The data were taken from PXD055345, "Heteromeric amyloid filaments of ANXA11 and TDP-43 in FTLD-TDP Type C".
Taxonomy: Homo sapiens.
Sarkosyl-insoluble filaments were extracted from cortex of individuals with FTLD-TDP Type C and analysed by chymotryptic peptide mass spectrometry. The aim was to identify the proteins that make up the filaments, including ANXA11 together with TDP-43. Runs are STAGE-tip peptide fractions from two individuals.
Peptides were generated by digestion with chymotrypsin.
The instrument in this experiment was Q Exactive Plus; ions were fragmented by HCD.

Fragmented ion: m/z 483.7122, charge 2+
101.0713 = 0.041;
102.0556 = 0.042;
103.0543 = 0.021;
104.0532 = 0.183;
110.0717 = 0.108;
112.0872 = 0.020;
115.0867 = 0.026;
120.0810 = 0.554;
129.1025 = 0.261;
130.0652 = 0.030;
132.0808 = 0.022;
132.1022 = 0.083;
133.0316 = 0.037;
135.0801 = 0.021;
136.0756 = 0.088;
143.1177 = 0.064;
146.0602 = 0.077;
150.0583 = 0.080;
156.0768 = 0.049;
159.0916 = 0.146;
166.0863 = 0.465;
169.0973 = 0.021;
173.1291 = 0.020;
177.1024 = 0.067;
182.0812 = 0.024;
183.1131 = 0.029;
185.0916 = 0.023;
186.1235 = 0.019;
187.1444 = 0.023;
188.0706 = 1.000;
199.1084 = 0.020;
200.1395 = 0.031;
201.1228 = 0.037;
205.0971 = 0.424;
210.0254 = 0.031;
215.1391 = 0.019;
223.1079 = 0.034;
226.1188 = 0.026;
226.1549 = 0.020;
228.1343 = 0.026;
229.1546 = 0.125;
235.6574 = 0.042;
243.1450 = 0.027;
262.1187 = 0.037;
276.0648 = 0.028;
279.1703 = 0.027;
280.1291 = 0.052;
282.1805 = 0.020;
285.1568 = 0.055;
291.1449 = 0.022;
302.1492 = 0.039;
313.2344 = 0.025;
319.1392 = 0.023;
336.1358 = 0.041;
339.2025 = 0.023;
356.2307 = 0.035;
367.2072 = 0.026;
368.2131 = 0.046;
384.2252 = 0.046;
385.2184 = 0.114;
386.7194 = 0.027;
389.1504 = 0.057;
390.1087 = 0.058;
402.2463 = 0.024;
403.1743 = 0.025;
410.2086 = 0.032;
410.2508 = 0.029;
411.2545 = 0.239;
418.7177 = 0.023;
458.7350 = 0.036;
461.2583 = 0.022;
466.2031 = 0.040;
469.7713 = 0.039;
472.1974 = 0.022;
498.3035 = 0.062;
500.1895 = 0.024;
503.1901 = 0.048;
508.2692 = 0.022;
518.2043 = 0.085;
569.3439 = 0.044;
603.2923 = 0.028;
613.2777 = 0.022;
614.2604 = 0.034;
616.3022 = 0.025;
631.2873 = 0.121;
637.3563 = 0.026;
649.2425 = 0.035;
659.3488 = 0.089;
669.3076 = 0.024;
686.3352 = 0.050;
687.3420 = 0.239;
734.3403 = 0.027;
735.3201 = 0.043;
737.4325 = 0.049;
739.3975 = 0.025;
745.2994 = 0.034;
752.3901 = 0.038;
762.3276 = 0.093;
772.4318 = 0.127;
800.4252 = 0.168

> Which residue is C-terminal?
W, that is, tryptophan.

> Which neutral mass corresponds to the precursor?
From (m/z − 1.00728) × 2 we get 965.410 Da.

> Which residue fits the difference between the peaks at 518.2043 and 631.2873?
The spacing of 113.0830 matches leucine or isoleucine (L/I), whose residue mass is 113.0841.

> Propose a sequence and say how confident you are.
KNC[Carbamidomethyl]DLMW
Conf.: 0.99

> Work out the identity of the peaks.
y1+	205.0971
y2+	336.1358
b2+	243.1450
b3+	403.1743
b4+	518.2043
b5+	631.2873
b6+	762.3276
b2-NH3+	226.1188
b4-H2O+	500.1895
b5-H2O+	613.2777
b5-NH3+	614.2604
b6-NH3+	745.2994
a5+	603.2923
Imm-M	104.0532
Imm-W	159.0916

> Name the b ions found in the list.
b2, b3, b4, b5 and b6.

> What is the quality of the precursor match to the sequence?
The calculated m/z equals 483.7122; accordingly, the error equals -0.1 ppm.

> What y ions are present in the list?
y1 and y2.